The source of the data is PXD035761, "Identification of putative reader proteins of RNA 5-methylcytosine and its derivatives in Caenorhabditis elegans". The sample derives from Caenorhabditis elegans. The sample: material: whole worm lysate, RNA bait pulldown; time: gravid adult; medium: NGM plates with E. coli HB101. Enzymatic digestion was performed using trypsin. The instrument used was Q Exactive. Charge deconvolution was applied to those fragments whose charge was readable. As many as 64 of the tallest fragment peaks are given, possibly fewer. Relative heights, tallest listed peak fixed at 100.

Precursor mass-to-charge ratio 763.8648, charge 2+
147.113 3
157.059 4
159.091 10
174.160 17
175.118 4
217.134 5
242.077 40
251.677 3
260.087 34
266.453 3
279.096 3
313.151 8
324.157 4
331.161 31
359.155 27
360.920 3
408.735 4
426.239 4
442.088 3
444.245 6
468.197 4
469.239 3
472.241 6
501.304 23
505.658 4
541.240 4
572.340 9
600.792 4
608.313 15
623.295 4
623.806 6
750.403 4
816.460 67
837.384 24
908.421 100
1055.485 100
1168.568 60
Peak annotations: 175.118 = y1, 608.313 = y5, 837.384 = y7, 908.421 = y8, 1055.485 = y9, 1168.568 = y10, 260.087 = b3, 359.155 = b4, 472.241 = b5, 242.077 = b3-H2O, 331.161 = a4, 444.245 = a5
Top hit: N[+0.9840]SGVLFANDANFTR
Match probability: 98%
PTMs: deamidation on N1
Chemical formula: C66H99N19O23
Monoisotopic mass: 1525.7161 Da
Bond coverage: 7 of 13
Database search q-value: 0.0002
Protein's organism: Caenorhabditis elegans
Measured neutral mass: 1525.715 Da